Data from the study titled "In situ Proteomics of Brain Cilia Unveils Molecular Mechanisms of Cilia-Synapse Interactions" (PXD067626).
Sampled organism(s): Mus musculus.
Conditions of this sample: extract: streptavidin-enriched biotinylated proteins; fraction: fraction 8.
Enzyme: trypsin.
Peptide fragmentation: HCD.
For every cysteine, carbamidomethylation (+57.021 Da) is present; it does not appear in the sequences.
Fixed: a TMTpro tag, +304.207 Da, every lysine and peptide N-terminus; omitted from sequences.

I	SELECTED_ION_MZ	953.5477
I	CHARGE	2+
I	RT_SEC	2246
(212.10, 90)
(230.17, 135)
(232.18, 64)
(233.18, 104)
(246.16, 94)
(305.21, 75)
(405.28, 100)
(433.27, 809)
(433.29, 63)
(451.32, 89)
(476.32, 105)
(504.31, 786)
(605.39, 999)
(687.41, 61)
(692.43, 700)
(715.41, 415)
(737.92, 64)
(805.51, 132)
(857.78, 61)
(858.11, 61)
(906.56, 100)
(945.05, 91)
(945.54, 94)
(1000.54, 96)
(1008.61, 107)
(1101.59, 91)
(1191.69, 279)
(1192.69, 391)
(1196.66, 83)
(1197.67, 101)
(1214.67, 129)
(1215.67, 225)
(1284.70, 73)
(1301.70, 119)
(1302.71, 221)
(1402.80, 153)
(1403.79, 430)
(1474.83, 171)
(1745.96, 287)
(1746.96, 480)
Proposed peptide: QAPNPSTTISPGK
Match confidence: almost certain, 99%
Could also be: n/a
Modified residues: only the fixed ones
Formula: C71[13C]14H142N18[15N]4O26
Error: -0.4 ppm
Intensity explained: 68%
Bonds covered: 8 of 12
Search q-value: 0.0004
Species: Mus musculus
Precursor neutral mass: 1905.081 Da
What each peak is:
451.32,y1 +K
605.39,y3 +PG
692.43,y4 +S
805.51,y5 +I
906.56,y6 +T
1191.69,y9 +PST
1402.80,y11 +PN
433.27,b1 +Q
504.31,b2 +A
715.41,b4 +PN
1000.54,b7 +PST
1101.59,b8 +T
1214.67,b9 +I
1301.70,b10 +S
1196.66,b9-H2O
405.28,a1
476.32,a2
687.41,a4
212.10,internal PN
305.21,tag ion
1192.69,y9 isotope
1197.67,b9-H2O isotope